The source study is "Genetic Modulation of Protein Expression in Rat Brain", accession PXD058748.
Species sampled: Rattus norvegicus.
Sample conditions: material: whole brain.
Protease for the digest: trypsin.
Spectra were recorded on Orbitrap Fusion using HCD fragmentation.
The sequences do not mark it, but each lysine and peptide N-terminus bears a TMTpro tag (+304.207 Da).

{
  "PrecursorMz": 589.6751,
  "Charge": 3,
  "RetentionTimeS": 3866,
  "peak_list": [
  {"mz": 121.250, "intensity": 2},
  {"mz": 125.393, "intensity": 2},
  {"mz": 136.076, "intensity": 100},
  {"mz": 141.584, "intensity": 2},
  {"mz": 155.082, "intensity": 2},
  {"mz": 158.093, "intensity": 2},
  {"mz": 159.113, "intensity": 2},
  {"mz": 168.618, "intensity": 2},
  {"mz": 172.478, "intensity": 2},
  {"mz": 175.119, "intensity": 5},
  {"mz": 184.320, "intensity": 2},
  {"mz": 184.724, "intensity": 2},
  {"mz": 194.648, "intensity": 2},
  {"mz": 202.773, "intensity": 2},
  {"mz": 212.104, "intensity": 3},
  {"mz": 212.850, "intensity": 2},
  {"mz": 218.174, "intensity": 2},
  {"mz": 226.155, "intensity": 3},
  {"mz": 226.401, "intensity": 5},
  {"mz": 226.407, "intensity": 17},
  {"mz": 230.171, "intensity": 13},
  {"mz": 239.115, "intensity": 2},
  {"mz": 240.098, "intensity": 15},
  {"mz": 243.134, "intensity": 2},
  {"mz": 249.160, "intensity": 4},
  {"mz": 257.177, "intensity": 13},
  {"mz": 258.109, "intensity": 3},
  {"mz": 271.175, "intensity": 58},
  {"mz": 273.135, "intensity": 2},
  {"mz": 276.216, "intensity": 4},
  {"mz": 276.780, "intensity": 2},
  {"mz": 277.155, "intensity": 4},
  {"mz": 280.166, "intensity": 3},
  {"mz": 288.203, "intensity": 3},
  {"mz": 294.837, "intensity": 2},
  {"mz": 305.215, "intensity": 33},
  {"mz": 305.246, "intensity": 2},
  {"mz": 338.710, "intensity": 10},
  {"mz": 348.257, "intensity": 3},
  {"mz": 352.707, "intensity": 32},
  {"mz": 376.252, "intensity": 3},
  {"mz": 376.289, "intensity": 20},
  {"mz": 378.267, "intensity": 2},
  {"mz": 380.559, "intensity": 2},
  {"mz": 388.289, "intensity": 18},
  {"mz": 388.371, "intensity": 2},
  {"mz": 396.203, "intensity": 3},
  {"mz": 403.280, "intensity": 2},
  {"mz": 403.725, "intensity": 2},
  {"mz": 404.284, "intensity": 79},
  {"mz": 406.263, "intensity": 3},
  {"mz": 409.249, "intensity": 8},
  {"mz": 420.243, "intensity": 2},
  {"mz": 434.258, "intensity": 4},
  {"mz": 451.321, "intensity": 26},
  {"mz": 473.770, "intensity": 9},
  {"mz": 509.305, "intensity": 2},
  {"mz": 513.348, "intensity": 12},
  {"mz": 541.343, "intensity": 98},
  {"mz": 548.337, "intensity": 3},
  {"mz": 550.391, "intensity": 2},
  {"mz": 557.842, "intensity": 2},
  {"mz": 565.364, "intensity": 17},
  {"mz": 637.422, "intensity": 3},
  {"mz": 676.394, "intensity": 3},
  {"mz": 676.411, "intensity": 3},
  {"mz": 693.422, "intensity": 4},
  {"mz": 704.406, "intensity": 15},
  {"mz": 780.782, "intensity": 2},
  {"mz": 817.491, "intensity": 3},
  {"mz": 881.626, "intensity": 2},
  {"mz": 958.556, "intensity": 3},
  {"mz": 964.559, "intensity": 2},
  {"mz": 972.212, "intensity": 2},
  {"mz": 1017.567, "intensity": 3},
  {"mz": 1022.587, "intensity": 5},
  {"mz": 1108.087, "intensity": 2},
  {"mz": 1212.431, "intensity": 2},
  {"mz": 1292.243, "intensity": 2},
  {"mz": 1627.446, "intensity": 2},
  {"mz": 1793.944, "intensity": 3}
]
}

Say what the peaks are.
136.076 immonium Y | 240.098 internal EQ-H2O | 243.134 internal LE | 249.160 internal YL-CO | 258.109 internal EQ | 271.175 b2²⁺ | 277.155 internal YL | 305.215 intact tag | 352.707 b3²⁺ | 376.289 a1 | 404.284 b1 | 409.249 b4²⁺ | 451.321 y1 | 473.770 b5²⁺ | 513.348 a2 | 541.343 b2 | 548.337 y2-NH3 | 565.364 y2 | 676.394 y3-NH3 | 676.411 a3 | 693.422 y3 | 704.406 b3 | 817.491 b4

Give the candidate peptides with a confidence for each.
VHYLEQQNK
Conf.: high, 99%

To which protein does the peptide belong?
Neurofilament medium polypeptide (Nefm, P12839), residues 118 to 126.

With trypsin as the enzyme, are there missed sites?
The peptide contains none.

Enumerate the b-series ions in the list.
b1, b2, b3, b4 and b5.